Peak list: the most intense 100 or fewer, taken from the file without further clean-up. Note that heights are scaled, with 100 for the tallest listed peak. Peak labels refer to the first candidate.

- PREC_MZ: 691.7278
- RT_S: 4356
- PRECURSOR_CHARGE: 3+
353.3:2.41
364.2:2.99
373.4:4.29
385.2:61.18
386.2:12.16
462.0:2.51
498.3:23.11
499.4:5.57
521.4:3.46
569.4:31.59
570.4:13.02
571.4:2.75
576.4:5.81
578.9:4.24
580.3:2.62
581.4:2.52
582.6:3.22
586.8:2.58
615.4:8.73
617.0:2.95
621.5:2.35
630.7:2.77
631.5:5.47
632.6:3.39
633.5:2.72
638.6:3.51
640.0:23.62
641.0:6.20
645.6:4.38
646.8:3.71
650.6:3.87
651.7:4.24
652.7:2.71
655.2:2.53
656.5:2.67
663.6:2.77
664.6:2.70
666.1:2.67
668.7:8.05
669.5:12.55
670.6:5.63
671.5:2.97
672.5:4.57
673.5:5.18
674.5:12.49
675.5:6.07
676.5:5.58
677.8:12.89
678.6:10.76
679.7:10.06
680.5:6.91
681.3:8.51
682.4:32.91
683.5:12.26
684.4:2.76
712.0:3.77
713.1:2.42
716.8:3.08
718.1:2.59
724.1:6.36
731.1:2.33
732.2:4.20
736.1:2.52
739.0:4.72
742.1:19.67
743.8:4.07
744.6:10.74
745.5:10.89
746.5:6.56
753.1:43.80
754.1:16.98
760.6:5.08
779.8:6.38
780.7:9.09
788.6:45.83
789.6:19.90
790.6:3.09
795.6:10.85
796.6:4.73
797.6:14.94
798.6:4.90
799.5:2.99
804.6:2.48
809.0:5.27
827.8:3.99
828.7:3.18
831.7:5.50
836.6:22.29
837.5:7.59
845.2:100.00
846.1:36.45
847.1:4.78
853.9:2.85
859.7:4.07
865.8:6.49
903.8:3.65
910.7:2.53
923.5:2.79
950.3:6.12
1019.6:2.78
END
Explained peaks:
* 385.2 = y(3)
* 498.3 = y(4)
* 569.4 = y(5)
* 682.4 = y(6)
* 795.6 = y(7)
* 923.5 = y(8)
* 640.0 = b(12)++
* 753.1 = b(14)++
* 788.6 = b(15)++
* 845.2 = b(16)++
* 386.2 = y(3) isotope
* 499.4 = y(4) isotope
* 570.4 = y(5) isotope
* 683.5 = y(6) isotope
Proposed peptide: GHGVMVLDINNQLIAIPLR - high, 99%
Precursor error: +2.5 ppm
Explained intensity: 45%
Order not shown by the fragments: G1-N11, P17-R19

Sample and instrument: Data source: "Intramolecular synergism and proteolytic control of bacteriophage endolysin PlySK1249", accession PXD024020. The study covers Streptococcus agalactiae FSL S3-026 and Streptococcus dysgalactiae subsp. equisimilis SK1249. The digestion used trypsin. Fragment masses are of low resolution, good to about 0.5 m/z.